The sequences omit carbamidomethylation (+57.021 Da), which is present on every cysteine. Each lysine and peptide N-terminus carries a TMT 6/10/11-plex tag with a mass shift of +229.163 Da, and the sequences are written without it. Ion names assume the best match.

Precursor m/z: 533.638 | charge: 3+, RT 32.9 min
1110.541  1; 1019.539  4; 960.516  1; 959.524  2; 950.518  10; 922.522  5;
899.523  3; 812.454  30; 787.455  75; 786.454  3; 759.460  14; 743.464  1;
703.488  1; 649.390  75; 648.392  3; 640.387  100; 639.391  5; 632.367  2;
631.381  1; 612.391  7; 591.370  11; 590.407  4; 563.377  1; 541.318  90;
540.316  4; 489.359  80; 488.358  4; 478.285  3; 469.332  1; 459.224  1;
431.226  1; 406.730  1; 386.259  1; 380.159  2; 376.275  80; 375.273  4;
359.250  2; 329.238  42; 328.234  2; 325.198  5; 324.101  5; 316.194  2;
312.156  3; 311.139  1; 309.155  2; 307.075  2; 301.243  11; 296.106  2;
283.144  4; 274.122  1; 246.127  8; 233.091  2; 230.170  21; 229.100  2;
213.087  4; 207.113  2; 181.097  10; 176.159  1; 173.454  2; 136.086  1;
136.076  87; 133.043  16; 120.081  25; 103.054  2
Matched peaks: [(120.081, "F immonium"), (133.043, "C(cam) immonium"), (136.076, "Y immonium"), (213.087, "internal PD"), (230.170, "whole tag"), (246.127, "internal CL-CO"), (274.122, "internal CL"), (283.144, "internal FY-CO"), (296.106, "internal YC-CO"), (301.243, "a1"), (311.139, "internal FY"), (312.156, "internal PDV"), (324.101, "internal YC"), (325.198, "y3^2+"), (329.238, "b1"), (359.250, "y1-NH3"), (376.275, "y1"), (406.730, "y4^2+"), (459.224, "internal PDVF"), (489.359, "y2"), (541.318, "b3"), (612.391, "a4"), (631.381, "y3-H2O"), (632.367, "y3-NH3"), (640.387, "b4"), (649.390, "y3"), (759.460, "a5"), (787.455, "b5"), (812.454, "y4"), (922.522, "a6"), (950.518, "b6"), (959.524, "y5"), (1110.541, "b7")]
Candidate: VPDVFYCLK
Probability: 99%
Modifications: only the fixed ones
Formula: C70[13C]8H121N13[15N]2O18S
Theoretical neutral mass: 1597.8944 Da
Share of listed intensity explained: 90%
Neutral mass: 1597.892 Da
Residues the ladder does not order: P2-D3

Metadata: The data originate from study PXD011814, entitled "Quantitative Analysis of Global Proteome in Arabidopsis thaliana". In terms of species, the sample is from Arabidopsis thaliana. Sample conditions: material: seedling. Digestion protease: trypsin. Instrument: Q Exactive; fragmentation: HCD.